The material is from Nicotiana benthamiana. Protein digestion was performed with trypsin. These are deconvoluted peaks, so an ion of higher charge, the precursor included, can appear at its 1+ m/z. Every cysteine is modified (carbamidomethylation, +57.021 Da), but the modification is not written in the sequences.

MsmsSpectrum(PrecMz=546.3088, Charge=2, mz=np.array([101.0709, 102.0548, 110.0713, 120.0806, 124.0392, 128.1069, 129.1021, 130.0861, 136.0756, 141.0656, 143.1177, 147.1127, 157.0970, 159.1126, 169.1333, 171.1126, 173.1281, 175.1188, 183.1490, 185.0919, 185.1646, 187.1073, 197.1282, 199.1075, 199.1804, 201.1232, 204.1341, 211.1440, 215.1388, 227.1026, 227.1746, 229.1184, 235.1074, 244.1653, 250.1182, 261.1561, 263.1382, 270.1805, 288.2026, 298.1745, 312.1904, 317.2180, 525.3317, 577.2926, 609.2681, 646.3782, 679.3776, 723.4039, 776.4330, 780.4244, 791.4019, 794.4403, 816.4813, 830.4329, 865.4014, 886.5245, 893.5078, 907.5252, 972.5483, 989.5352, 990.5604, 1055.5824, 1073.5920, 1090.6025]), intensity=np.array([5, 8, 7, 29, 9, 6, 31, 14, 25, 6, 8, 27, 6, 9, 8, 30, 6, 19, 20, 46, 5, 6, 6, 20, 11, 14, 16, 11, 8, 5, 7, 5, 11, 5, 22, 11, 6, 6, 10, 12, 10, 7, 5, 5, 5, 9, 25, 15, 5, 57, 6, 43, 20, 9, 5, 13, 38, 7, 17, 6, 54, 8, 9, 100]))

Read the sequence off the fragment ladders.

Given a precursor m/z of 546.3088 and a charge of 2+, the neutral mass equals 1090.603 Da.

The y ions, taken from the C-terminus, build up from water plus a proton (19.018):
y1 147.1127: +128.0949 = K
y2 204.1341: +57.0214 = G
y3 317.2180: +113.0839 = L/I
y(n) 679.3776: +362.1596 = a stretch of undetermined residues
y(n) 780.4244: +101.0468 = T
y(n) 893.5078: +113.0834 = L/I
y(n) 990.5604: +97.0526 = P
The whole peptide (MH+) lies 101.05 above the last y ion, matching T

b ions in order from the N-terminus, measured from a proton (1.007):
b2 199.1075: +198.1002 = tentatively P + T, order unknown
b3 312.1904: +113.0829 = L/I

Partial sequence: TPLT<362.1596>LGK. Each L may be isoleucine.

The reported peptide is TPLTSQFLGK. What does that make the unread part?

362.1596 = SQF (calculated 362.159)
The whole peptide comes to 1090.602 Da, against 1090.603 measured.

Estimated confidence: firm, 99%
Fragment assignments: 101.0709: immonium Q, 120.0806: immonium F, 129.1021: y1-H2O, 130.0861: y1-NH3, 147.1127: y1, 171.1126: a2, 187.1073: y2-NH3, 199.1075: b2, 204.1341: y2, 312.1904: b3, 317.2180: y3, 679.3776: y6, 780.4244: y7, 893.5078: y8, 972.5483: y9-H2O, 990.5604: y9